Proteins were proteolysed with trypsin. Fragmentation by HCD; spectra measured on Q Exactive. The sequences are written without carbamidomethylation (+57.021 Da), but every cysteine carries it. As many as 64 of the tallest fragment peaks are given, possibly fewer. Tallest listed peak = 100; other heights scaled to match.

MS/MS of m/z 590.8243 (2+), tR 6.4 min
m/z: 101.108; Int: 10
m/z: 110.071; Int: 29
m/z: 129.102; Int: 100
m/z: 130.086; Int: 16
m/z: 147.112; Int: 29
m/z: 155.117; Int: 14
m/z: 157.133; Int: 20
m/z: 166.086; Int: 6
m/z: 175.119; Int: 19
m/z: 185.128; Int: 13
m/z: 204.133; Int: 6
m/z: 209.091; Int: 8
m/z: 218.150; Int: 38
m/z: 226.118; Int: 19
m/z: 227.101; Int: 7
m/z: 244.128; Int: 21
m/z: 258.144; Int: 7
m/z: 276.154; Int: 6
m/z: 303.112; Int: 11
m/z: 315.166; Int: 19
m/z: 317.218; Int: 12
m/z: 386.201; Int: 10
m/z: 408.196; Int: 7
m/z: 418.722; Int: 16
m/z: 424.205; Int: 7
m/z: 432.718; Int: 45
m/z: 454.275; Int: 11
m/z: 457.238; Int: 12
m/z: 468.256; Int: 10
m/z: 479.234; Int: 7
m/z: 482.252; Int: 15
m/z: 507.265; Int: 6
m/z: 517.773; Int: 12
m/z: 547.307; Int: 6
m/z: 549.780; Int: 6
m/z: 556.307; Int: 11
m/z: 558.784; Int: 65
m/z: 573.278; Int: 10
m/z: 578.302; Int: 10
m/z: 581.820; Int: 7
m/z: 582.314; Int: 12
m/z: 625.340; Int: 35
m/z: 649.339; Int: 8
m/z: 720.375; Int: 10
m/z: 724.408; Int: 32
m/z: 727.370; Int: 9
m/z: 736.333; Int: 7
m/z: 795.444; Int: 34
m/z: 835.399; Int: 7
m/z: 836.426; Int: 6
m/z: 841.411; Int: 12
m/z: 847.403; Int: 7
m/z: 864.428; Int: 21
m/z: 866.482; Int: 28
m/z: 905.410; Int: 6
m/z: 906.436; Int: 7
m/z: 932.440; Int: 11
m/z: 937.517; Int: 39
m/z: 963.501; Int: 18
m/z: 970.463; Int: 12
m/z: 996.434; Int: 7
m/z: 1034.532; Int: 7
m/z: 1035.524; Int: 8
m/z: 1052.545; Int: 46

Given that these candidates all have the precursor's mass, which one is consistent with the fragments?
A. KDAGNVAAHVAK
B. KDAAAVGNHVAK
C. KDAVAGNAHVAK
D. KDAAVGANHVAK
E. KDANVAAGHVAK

Choose B, KDAAAVGNHVAK.

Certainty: confident, 99%
Identified fragments: 101.108 is a1; 110.071 is immonium H; 129.102 is y1-H2O; 130.086 is y1-NH3; 147.112 is y1; 218.150 is y2; 226.118 is b2-H2O; 227.101 is b2-NH3; 244.128 is b2; 315.166 is b3; 317.218 is y3; 386.201 is b4; 408.196 is int VGNH; 424.205 is b9-NH3++; 432.718 is b9++; 454.275 is y4; 457.238 is b5; 482.252 is b10++; 517.773 is b11++; 556.307 is b6; 581.820 is precursor-H2O++; 582.314 is precursor-NH3++; 625.340 is y6; 724.408 is y7; 727.370 is b8; 795.444 is y8; 847.403 is b9-NH3; 864.428 is b9; 866.482 is y9; 937.517 is y10; 963.501 is b10; 1034.532 is b11; 1035.524 is y11-NH3; 1052.545 is y11